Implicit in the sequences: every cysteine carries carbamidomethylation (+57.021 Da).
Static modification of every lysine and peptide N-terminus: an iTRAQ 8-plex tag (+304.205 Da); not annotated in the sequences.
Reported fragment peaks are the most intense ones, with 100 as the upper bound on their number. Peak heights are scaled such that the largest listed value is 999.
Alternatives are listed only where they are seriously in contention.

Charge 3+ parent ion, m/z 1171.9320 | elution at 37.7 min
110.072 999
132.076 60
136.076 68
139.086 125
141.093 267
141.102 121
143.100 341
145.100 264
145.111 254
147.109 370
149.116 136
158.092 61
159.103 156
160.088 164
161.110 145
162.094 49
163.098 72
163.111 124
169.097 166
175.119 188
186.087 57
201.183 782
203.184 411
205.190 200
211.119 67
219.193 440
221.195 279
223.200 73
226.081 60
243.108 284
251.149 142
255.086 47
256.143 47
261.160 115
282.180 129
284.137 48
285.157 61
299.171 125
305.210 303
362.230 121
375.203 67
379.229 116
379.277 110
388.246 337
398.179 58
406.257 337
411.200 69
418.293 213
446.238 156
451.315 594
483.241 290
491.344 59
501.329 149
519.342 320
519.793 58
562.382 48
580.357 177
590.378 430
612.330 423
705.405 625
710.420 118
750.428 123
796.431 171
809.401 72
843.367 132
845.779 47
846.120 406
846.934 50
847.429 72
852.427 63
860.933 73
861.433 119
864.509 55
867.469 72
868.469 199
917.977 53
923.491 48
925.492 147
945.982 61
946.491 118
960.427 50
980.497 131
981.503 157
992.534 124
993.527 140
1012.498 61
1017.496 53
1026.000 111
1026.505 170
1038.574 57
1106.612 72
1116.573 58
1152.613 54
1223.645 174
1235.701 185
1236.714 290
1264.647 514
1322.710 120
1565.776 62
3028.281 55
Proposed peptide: TLAN[+0.9840]YGINAVCTHLGCVVPWNASEEK isolated at M+1
Estimated confidence: very likely
Modified residues: deamidation on N4 | Chemical formula: C140[13C]14H242N40[15N]2O47S2 | Monoisotopic mass: 3511.7689 Da | Share of listed intensity explained: 39% | Backbone bonds with an ion: 19 of 25 | Source protein: Cytochrome b6-f complex iron-sulfur subunit (petC, B0JXB7) | Observed mass: 3512.774 Da (M+1 peak)
Ions assigned:
110.072 → imm H
705.405 → b4
451.315 → y1
1264.647 → y8
590.378 → b3
406.257 → b1
519.342 → b2
305.210 → intact tag
868.469 → b5
580.357 → y2
1223.645 → b9
796.431 → y4
1026.505 → b16(2+) iso1
981.503 → y6
501.329 → b2-H2O
925.492 → b6
299.171 → INA internal
1322.710 → b10
861.433 → b13(2+) iso1
946.491 → b15(2+) iso1
1026.000 → b16(2+)
860.933 → b13(2+)
867.469 → y5
136.076 → imm Y
852.427 → b13-NH3(2+)
1565.776 → b12-H2O
285.157 → GIN internal
945.982 → b15(2+)
491.344 → a2
398.179 → PWN internal
1038.574 → b7
1152.613 → b8
1017.496 → b16-NH3(2+)
562.382 → a3

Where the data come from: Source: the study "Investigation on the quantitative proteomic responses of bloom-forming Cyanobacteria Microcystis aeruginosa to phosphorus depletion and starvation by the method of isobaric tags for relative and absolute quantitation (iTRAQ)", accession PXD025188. The sample derives from Microcystis aeruginosa. The sample: strain: FACHB-905; material: cells; medium: BG-11 with varied phosphorus; time: 7 days; mixed conditions: phosphorus 5.4 mg/L (2 replicates), 0.054 mg/L (3 replicates), 0 mg/L (3 replicates); fraction: SCX fraction 9. The proteins had been digested by trypsin. Spectra were acquired by HCD fragmentation; the instrument was Q Exactive HF.